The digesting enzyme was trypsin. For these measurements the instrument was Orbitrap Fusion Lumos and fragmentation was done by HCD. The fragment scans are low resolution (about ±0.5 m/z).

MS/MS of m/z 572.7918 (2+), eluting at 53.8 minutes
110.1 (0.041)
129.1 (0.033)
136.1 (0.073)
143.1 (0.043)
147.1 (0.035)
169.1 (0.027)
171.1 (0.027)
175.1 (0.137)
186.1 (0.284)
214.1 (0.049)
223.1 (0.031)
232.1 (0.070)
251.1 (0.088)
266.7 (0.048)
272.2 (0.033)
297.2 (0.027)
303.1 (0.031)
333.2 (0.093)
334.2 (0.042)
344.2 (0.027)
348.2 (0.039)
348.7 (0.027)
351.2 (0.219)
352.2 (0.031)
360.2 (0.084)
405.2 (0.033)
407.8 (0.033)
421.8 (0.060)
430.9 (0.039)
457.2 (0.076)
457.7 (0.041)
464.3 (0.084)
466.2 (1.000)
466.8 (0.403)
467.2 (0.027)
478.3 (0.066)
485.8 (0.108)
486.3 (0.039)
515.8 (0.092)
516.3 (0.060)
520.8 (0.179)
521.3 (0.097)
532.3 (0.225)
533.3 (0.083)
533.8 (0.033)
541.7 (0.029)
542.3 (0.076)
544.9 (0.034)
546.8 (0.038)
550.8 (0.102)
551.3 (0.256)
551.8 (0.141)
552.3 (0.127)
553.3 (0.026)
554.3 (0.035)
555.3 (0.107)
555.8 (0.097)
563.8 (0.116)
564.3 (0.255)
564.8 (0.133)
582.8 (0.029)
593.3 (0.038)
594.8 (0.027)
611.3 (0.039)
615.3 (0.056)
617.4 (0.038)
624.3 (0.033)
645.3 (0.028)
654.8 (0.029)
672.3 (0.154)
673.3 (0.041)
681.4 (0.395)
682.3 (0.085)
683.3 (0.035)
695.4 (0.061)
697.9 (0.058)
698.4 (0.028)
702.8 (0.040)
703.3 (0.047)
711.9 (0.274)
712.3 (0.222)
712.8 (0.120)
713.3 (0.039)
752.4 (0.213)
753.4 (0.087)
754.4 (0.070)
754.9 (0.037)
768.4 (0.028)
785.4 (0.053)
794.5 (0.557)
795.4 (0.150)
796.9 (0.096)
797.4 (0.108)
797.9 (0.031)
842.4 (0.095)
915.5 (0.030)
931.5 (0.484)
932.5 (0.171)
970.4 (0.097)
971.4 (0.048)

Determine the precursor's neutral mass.
The neutral mass is 1143.569 Da, from (m/z − 1.00728) × 2.

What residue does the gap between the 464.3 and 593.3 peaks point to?
Taking the difference yields 129.0, in agreement with glutamate (E), residue mass 129.0.

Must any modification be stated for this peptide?
The answer is no.

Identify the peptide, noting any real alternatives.
- NVHLEFTER	99%

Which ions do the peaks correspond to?
y1 = 175.1, y3 = 405.2, y4 = 552.3, y5 = 681.4, y6 = 794.5, y7 = 931.5, y7^2+ = 466.2, y8^2+ = 515.8, b2 = 214.1, b3 = 351.2, b4 = 464.3, b5 = 593.3, b8 = 970.4, b8^2+ = 485.8, b3-H2O = 333.2, a2 = 186.1, parent-H2O^2+ = 563.8, imm. H = 110.1, b3 isotope = 352.2, y4 isotope = 553.3, y5 isotope = 682.3, y6 isotope = 795.4, y7 isotope = 932.5, b8 isotope = 971.4